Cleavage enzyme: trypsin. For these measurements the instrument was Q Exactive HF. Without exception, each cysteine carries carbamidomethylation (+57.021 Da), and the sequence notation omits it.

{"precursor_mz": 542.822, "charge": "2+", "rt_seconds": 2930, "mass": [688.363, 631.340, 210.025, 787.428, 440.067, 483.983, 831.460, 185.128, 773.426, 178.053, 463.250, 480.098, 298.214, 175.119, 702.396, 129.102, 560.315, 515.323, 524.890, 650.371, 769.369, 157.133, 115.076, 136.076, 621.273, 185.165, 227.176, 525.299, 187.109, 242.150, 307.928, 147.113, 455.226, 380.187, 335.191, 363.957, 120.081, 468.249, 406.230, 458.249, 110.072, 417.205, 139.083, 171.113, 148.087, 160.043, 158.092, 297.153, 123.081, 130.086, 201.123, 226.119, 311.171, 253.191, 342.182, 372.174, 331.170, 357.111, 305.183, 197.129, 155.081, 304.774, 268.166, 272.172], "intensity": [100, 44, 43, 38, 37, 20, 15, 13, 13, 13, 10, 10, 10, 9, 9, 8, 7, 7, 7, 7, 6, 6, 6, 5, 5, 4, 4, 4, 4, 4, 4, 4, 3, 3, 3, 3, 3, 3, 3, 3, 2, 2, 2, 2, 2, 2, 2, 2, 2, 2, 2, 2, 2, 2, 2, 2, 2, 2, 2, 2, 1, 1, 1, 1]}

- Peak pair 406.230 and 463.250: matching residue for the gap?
  Observed difference: 57.020. Matching residue: glycine (G). Residue mass: 57.021.

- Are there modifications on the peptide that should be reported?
  No reportable modification.

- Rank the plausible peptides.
  ALLVGPAGATSK
Confidence: high, 99%

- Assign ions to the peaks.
  129.102 = y1-H2O; 130.086 = y1-NH3; 147.113 = y1; 155.081 = internal-GP; 157.133 = a2; 185.128 = b2; 226.119 = internal-GPA; 227.176 = internal-LL; 297.153 = internal-PAGA; 298.214 = b3; 335.191 = y3; 406.230 = y4; 463.250 = y5; 631.340 = y7; 688.363 = y8; 787.428 = y9

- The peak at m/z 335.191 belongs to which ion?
  That peak, m/z 335.191, is y3: the last 3 residues (TSK), charge 1+.

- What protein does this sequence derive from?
  Nucleosome assembly protein (CHLRE_02g095082v5, A0A2K3E1Q3), residues 526 to 537.

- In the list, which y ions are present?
  y1, y3, y4, y5, y7, y8 and y9.